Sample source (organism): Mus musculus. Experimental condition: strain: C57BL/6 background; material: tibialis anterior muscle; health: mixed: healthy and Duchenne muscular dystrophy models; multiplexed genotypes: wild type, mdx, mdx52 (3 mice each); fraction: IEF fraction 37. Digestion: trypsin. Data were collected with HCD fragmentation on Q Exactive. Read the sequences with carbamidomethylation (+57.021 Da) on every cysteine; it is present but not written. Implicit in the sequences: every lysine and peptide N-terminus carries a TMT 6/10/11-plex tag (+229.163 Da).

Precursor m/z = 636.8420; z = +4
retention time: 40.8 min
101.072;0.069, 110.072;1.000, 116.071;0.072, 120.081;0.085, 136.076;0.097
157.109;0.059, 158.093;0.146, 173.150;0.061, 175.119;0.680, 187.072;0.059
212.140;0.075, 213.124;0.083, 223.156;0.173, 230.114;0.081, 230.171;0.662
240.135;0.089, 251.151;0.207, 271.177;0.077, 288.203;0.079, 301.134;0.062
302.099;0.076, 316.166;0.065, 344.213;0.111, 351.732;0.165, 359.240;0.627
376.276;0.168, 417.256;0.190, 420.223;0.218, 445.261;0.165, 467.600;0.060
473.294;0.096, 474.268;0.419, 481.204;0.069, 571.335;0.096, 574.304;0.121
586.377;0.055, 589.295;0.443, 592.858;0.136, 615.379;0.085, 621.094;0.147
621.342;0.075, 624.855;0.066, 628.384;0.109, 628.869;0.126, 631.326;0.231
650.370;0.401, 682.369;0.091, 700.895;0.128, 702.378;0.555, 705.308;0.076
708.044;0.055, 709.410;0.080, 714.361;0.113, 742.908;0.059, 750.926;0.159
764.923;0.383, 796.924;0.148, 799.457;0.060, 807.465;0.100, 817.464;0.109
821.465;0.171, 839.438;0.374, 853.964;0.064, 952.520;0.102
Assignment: NTQ[Deamidated]GM[Oxidation]LKDTQLHLDDALR
ID confidence: 98%
Modified residues: deamidation on Q3 and oxidation on M5
Error: -1.2 ppm
Intensity explained: 65%
Bond coverage: 14 of 17
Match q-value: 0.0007
Protein: Myosin-4 (Myh4, Q5SX39)
Neutral mass: 2543.339 Da
Order not fixed by the main ion series: M5-K7, T9-Q10
Labelled peaks:
m/z 175.119: y1+ +R
m/z 288.203: y2+ +L
m/z 359.240: y3+ +A
m/z 474.268: y4+ +D
m/z 589.295: y5+ +D
m/z 702.378: y6+ +L
m/z 839.438: y7+ +H
m/z 420.223: y7++
m/z 952.520: y8+ +L
m/z 344.213: b1+ +N
m/z 445.261: b2+ +T
m/z 574.304: b3+ +Q[Deamidated]
m/z 631.326: b4+ +G
m/z 624.855: b7++ +M[Oxidation]LK
m/z 682.369: b8++ +D
m/z 796.924: b10++ +TQ
m/z 157.109: y1-H2O+
m/z 158.093: y1-NH3+
m/z 271.177: y2-NH3+
m/z 714.361: b5-CH4SO+
m/z 187.072: internal Q[Deamidated]G
m/z 223.156: internal LH-CO
m/z 230.114: internal TQ
m/z 251.151: internal LH
m/z 302.099: internal DDA
m/z 473.294: internal KD
m/z 481.204: internal HLDD
m/z 586.377: internal LKD
m/z 101.072: imm Q
m/z 110.072: imm H
m/z 230.171: tag ion